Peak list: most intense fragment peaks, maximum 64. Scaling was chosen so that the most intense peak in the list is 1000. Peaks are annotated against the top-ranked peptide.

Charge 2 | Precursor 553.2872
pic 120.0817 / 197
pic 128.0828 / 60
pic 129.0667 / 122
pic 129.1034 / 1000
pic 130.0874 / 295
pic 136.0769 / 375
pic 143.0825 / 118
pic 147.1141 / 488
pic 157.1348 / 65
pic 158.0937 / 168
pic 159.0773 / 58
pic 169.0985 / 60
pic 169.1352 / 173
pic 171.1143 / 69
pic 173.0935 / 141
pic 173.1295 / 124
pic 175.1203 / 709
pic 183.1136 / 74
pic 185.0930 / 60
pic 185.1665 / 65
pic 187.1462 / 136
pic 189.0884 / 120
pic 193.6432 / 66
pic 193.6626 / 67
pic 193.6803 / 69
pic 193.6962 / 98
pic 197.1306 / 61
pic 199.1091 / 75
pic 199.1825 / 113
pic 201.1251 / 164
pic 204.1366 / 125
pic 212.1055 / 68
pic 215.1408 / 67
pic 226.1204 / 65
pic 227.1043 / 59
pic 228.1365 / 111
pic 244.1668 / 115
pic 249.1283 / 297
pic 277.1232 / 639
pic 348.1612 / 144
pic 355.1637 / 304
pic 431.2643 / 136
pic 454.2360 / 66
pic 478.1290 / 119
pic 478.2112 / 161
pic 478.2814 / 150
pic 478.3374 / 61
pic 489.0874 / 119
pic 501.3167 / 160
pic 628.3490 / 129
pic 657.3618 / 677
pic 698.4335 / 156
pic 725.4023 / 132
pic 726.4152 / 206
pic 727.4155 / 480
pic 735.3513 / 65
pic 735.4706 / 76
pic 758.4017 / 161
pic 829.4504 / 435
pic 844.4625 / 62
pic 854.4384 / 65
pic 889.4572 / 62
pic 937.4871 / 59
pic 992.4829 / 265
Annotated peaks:
m/z 129.1034: y1-18
m/z 130.0874: y1-17
m/z 147.1141: y1
m/z 204.1366: y2
m/z 249.1283: a2
m/z 277.1232: b2
m/z 348.1612: b3
m/z 355.1637: internal PEQ
m/z 431.2643: y4
m/z 454.2360: internal PEQV
m/z 657.3618: y6
m/z 758.4017: y7
m/z 829.4504: y8
m/z 992.4829: y9
Best match: IM(diox)ATPEQVGK (90%)
Modifications: dioxidation on M2
Calculated monoisotopic mass: 1104.5485 Da
Explained intensity: 44%
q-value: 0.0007
Measured neutral mass: 1104.560 Da
Residues whose order the peaks leave open: P5-E6, Q7-V8

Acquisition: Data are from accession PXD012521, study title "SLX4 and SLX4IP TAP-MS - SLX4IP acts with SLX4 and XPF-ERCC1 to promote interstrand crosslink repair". Sample: Homo sapiens. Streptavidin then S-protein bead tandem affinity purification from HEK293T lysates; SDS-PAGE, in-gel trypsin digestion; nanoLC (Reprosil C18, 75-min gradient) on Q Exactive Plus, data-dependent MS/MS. Recorded for this sample: strain: HEK293T; material: cells; genotype: stable expression of C-terminal SFB-tagged SLX4IP; treatment: untreated; extract: tandem affinity purification (streptavidin and S-protein beads). Enzyme: trypsin. Fragmentation: HCD.